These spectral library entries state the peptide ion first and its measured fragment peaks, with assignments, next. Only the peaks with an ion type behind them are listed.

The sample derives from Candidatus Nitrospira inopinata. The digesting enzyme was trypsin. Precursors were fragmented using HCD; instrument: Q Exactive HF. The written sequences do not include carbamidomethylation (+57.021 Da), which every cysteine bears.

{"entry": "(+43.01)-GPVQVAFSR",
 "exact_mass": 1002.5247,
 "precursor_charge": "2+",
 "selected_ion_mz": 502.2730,
 "MZ": [70.07, 72.08, 101.04, 101.07, 120.08, 158.09, 175.12, 198.09, 262.15, 269.16, 297.16, 409.22, 480.26, 579.33, 690.36, 707.38, 806.45],
 "int": [79, 30, 59, 17, 12, 12, 100, 55, 12, 31, 21, 21, 70, 86, 20, 98, 26],
 "ion": ["imm. P", "imm. V", "b1", "imm. Q", "imm. F", "y1-NH3", "y1", "b2", "y2", "a3", "b3", "y3", "y4", "y5", "y6-NH3", "y6", "y7"]}
Chance of being right: 85%

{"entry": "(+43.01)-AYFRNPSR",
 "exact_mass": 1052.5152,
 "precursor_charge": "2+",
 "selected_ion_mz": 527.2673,
 "MZ": [87.06, 112.09, 115.05, 120.08, 136.08, 157.11, 158.09, 175.12, 262.15, 278.11, 283.14, 306.67, 311.14, 342.18, 359.20, 380.20, 388.71, 455.24, 456.22, 461.73, 470.25, 473.25, 518.26, 518.75, 564.26, 581.28, 612.32, 667.33, 678.30, 695.33, 759.39, 851.42, 879.41, 922.45],
 "int": [17, 16, 25, 26, 100, 3, 11, 86, 5, 21, 6, 3, 4, 9, 31, 11, 8, 3, 11, 14, 7, 30, 26, 78, 5, 13, 34, 5, 4, 17, 59, 12, 15, 18],
 "ion": ["a1", "imm. R-NH3", "b1", "imm. F", "imm. Y", "y1-H2O", "y1-NH3", "y1", "y2", "b2", "int. YF-CO", "y5-NH3++", "int. YF", "y3-NH3", "y3", "y6-NH3++", "y6++", "y4-H2O", "y4-NH3", "y7-NH3++", "y7++", "y4", "parent-H2O++", "parent-NH3++", "b4-NH3", "b4", "y5-NH3", "a5", "b5-NH3", "b5", "y6-NH3", "a7", "b7", "y7-NH3"]}
Chance of being right: 90%